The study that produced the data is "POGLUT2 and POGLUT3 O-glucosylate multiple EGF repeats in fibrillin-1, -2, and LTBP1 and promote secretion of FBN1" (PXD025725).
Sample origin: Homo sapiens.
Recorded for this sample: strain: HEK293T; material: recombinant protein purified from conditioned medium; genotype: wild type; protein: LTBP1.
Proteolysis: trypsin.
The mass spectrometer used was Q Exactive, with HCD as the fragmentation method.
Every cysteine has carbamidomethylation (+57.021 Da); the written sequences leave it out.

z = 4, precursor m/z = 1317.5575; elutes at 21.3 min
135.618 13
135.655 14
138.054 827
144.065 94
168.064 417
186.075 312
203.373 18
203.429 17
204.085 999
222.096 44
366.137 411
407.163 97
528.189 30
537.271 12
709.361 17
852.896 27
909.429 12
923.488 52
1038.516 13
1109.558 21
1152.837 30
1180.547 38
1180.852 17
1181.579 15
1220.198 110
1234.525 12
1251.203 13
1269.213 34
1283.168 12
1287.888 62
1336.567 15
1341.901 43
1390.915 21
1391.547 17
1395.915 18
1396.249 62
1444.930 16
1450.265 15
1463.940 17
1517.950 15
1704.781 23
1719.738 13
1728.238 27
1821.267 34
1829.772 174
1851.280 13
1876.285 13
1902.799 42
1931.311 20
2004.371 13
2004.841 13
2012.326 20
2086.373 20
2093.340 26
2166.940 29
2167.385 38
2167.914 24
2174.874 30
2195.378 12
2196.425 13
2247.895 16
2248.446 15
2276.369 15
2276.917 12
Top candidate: no reliable match